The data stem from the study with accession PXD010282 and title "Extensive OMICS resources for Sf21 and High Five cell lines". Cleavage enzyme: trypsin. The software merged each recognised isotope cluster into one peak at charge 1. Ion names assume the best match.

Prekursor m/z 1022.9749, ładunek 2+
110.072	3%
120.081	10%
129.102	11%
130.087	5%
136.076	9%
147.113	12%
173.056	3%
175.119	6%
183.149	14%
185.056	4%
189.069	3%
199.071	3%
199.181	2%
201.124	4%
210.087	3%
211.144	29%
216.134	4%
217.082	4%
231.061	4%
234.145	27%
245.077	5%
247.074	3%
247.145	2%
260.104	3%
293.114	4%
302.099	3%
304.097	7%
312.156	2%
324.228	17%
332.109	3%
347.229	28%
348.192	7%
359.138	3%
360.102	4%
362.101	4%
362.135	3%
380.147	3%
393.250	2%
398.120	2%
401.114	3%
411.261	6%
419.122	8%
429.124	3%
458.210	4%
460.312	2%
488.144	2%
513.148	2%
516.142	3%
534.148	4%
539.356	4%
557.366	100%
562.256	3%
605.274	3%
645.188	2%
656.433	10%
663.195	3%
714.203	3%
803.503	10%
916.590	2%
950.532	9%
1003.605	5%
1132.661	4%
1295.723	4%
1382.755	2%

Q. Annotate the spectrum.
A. 147.113 -> y1, 234.145 -> y2, 347.229 -> y3, 460.312 -> y4, 557.366 -> y5, 656.433 -> y6, 803.503 -> y7, 916.590 -> y8, 1132.661 -> y10, 1295.723 -> y11, 1382.755 -> y12, 173.056 -> b2, 304.097 -> b3, 419.122 -> b4, 534.148 -> b5, 663.195 -> b6, 129.102 -> y1-H2O, 130.087 -> y1-NH3, 216.134 -> y2-H2O, 539.356 -> y5-H2O, 401.114 -> b4-H2O, 516.142 -> b5-H2O, 645.188 -> b6-H2O, 183.149 -> internal PI-CO, 189.069 -> internal GM, 199.071 -> internal ES-H2O, 201.124 -> internal SI, 211.144 -> internal PI, 217.082 -> internal ES, 231.061 -> internal DD, 245.077 -> internal DE, 247.074 -> internal MD, 247.145 -> internal FV, 293.114 -> internal YE, 324.228 -> internal PII, 332.109 -> internal DES, 348.192 -> internal SIF, 360.102 -> internal DDE, 362.101 -> internal MDD, 362.135 -> internal ESY-H2O, 380.147 -> internal ESY, 411.261 -> internal PIIS, 120.081 -> imm F, 136.076 -> imm Y

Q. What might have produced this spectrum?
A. DGMDDESYESIFVPIISK
Est. probability: 99%